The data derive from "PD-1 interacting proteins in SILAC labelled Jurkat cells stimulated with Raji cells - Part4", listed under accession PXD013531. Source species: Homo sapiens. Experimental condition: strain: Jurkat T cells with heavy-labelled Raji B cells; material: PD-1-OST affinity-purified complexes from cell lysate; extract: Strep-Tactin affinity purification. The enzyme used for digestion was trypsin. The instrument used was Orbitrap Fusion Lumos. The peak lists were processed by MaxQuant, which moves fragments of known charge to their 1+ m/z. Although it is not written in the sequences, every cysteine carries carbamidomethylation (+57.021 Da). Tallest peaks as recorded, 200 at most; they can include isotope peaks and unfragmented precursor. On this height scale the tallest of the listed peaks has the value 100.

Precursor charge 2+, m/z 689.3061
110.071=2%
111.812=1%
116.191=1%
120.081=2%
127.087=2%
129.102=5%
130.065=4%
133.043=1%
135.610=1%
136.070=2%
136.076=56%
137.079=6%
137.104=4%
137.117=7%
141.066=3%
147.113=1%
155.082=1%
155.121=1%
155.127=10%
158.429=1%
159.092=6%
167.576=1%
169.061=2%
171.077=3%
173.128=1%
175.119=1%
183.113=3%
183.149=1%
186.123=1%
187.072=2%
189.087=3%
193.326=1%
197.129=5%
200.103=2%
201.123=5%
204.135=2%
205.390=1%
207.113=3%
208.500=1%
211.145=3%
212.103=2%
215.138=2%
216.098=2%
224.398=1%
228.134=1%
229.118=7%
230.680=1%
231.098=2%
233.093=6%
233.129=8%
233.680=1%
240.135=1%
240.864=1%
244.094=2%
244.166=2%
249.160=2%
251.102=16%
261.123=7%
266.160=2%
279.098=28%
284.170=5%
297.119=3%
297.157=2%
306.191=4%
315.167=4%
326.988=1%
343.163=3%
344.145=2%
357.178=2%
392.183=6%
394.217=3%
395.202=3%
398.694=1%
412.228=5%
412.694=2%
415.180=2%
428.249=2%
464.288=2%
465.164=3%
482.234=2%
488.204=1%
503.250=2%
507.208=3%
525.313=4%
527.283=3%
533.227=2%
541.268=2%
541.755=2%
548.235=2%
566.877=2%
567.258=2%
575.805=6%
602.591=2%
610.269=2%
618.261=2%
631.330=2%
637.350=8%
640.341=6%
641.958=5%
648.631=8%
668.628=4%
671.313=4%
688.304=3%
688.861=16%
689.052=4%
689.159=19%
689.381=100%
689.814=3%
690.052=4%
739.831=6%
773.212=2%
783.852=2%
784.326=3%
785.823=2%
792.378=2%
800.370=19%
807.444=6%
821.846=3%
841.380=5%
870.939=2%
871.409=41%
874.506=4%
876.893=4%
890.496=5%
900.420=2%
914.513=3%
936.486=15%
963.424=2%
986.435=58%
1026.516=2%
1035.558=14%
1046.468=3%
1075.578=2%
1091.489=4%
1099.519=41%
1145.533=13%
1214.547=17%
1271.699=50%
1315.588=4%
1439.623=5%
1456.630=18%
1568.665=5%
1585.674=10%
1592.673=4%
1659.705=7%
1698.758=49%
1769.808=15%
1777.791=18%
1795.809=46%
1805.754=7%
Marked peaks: 155.13 (y1 +K(+8)), 284.17 (y2 +E), 412.23 (y3 +Q), 525.31 (y4 +I), 640.34 (y5 +D), 800.37 (y6 +C), 871.41 (y7 +A), 986.44 (y8 +D), 1099.52 (y9 +L), 1214.55 (y10 +D), 279.10 (b2 +YD), 392.18 (b3 +L), 507.21 (b4 +D), 137.12 (y1-18), 266.16 (y2-18), 394.22 (y3-18), 395.20 (y3-17), 541.76 (y9-17^2+), 251.10 (a2), 344.15 (internal DLD), 357.18 (internal DIQ), 415.18 (internal DLDA), 133.04 (immonium C(cam)), 136.08 (immonium Y), 137.08 (immonium Y M+1)
What it could be: {"YDLDACDIQEK(+8)": 0.99}
Mods: a heavy SILAC label on K11; Monoisotopic mass: 1376.6009 Da; Explained intensity: 33%; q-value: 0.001; Protein: Cyclin-G-associated kinase (GAK, O14976); Observed mass: 1376.598 Da; Residues the ladder does not order: none